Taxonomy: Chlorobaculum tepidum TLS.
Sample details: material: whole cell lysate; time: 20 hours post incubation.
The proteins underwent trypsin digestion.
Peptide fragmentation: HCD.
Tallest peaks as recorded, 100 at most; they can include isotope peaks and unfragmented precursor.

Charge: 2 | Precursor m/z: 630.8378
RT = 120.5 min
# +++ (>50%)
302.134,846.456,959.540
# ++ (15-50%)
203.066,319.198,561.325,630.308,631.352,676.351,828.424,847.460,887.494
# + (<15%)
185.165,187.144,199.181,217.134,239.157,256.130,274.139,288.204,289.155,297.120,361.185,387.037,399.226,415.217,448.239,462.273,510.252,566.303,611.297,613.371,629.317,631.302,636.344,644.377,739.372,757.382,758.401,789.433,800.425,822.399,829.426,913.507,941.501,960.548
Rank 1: SDVLGLDLETAK
ID confidence: very strong
Modified residues: none
Elemental formula: C54H93N13O21
Calculated monoisotopic mass: 1259.6609 Da
Matched intensity: 56%
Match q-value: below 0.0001
Precursor neutral mass: 1259.661 Da
Order taken from the database: S1-D2, T10-K12
Matched peaks:
  846.456 y8+
  959.540 y9+
  302.134 b3+
  203.066 b2+
  676.351 y6+
  847.460 y8+ M+1
  319.198 y3+
  561.325 y5+
  789.433 y7+
  274.139 a3+
  448.239 y4+
  960.548 y9+ M+1
  415.217 b4+
  399.226 LGLD internal
Probably mixed in: RPSDVTTAIQDATGM[Oxidation]ALK (3+, m/z 630.99): b7+ 757.382, y8+ 822.399, b8+ 828.424, b9+ 941.501